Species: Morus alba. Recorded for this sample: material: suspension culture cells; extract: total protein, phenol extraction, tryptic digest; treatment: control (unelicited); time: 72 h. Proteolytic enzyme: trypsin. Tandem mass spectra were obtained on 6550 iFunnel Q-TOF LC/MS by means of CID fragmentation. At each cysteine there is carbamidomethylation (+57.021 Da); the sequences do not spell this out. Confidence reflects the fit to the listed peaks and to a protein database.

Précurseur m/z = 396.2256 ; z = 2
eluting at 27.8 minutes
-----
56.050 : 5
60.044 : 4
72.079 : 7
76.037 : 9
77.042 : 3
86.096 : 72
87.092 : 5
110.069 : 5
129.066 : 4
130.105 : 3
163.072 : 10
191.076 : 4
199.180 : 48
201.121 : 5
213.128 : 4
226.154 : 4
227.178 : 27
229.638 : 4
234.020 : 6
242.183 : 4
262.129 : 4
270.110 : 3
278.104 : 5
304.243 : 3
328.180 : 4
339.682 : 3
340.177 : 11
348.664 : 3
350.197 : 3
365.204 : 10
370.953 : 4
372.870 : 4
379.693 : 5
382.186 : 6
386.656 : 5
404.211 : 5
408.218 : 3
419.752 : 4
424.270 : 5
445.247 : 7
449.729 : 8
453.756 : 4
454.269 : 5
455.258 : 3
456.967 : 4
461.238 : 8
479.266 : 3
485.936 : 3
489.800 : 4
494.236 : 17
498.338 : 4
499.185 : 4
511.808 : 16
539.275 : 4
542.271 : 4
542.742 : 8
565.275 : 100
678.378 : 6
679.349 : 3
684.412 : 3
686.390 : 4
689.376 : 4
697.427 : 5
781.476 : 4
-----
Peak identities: y4 = 494.24 | y5 +A = 565.28 | y6(2+) +L = 339.68 | b2 +LL = 227.18 | a2 = 199.18 | immonium S = 60.04 | immonium L/I = 86.10
Shortlist:
#1 LLASMTR	0.75